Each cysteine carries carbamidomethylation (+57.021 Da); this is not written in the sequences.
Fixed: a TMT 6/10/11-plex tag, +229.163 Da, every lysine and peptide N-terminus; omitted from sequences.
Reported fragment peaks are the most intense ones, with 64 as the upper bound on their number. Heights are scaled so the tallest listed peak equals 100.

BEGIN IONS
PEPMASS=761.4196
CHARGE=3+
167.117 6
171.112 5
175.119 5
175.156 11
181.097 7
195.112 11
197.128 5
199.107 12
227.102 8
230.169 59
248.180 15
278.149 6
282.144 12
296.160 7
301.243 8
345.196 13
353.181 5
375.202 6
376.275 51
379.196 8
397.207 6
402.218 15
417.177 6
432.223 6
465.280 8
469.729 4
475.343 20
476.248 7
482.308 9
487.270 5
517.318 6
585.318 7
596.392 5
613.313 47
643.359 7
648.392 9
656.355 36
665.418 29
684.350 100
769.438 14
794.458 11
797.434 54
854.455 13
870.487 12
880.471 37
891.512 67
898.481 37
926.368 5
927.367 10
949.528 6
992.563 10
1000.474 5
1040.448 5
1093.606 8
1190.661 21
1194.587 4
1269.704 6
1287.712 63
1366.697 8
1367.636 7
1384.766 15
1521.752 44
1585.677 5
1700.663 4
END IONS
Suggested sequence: DGPNALTPPPTTPEW[Trp->Kynurenin]VK (90%)
Modified residues: oxidation to kynurenine on W15 | Formula: C98[13C]8H166N22[15N]2O31 | Theoretical neutral mass: 2281.2360 Da | Mass error: +0.4 ppm | Matched intensity: 77% | Cleavages seen: 15 of 16 | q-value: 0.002 | Precursor neutral mass: 2281.237 Da | Order not fixed by the main ion series: P3-N4
Fragment matches:
y1	376.275
y2	475.343
y3	665.418
y4	794.458
y5	891.512
y6	992.563
y7	1093.606
y8	1190.661
y9	1287.712
y10	1384.766
b1	345.196
b2	402.218
b4	613.313
b5	684.350
b6	797.434
b7	898.481
y3-NH3	648.392
y9-H2O	1269.704
b7-H2O	880.471
a4	585.318
a5	656.355
a6	769.438
a7	870.487
internal PP-CO	167.117
internal TP-CO	171.112
internal TP-H2O	181.097
internal PP	195.112
internal TP	199.107
internal PE	227.102
internal TPP-H2O	278.149
internal TPP	296.160
internal PPTT	397.207
internal PEW[Trp->Kynurenin]	417.177
cleaved tag	230.169

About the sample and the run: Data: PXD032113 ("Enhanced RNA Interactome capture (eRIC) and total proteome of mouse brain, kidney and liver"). Biological source: Mus musculus. Digestion protease: trypsin. Data were collected on Orbitrap Fusion Lumos.